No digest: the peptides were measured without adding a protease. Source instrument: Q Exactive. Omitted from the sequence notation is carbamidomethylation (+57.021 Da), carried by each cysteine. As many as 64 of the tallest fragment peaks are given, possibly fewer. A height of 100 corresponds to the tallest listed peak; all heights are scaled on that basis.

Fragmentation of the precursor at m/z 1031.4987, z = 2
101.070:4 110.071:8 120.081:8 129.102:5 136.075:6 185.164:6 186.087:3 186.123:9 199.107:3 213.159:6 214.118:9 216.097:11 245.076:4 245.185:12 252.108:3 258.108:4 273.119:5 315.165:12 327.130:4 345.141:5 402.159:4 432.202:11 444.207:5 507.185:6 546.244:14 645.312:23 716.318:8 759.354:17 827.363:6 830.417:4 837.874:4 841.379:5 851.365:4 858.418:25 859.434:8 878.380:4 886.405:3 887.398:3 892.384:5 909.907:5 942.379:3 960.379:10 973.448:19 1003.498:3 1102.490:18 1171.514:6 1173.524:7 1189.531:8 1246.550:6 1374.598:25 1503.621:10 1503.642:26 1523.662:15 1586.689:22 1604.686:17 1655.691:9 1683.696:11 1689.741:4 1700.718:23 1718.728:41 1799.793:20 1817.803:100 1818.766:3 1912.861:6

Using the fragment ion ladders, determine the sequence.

Neutral mass 2060.983 Da (precursor m/z 1031.4987, 2+).

b ladder, starting at 1.007 for a proton, read from the N-terminus:
b ion 432.202: +431.195 = a gap that this step does not resolve
b ion 546.244: +114.042 = N
b ion 645.312: +99.068 = V
b ion 759.354: +114.042 = N
b ion 858.418: +99.064 = V
b ion 973.448: +115.030 = D
b ion 1102.490: +129.042 = E
b ion 1189.531: +87.041 = S
b ion 1246.550: +57.019 = G
b ion 1374.598: +128.048 = Q
b ion 1503.642: +129.044 = E
b ion 1604.686: +101.044 = T
b ion 1718.728: +114.042 = N
b ion 1817.803: +99.075 = V
Between the last b ion and the whole peptide (MH+ - H2O): 226.18 = possibly L/I + L/I

Combined: <431.195>NVNVDESGQETNV<226.18>. These steps give only the mass of each gap.

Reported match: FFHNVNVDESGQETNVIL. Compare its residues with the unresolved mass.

FFH accounts for the 431.195 gap (calc. 431.196).
IL accounts for the 226.18 gap (calc. 226.168).
Peptide mass: 2060.980 Da (calculated).

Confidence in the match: 99%
Marked peaks:
101.07	Imm-Q
110.07	Imm-H
120.08	Imm-F
185.16	internal-VI-CO
186.09	internal-GQ
186.12	internal-NV-CO
213.16	internal-VI
214.12	internal-NV
216.10	internal-TN
245.08	internal-DE
245.19	y_2
252.11	internal-HN
258.11	internal-QE
273.12	internal-SGQ
315.17	internal-TNV
327.13	internal-ETN-H2O
345.14	internal-ETN
402.16	internal-ESGQ
432.20	b_3
444.21	internal-ETNV
546.24	b_4
645.31	b_5
759.35	b_6
851.37	b_15-NH3^2+
858.42	b_7
973.45	b_8
1102.49	b_9
1171.51	b_10-H2O
1189.53	b_10
1246.55	b_11
1374.60	b_12
1503.64	b_13
1586.69	b_14-H2O
1604.69	b_14
1700.72	b_15-H2O
1718.73	b_15
1799.79	b_16-H2O
1817.80	b_16
1912.86	b_17-H2O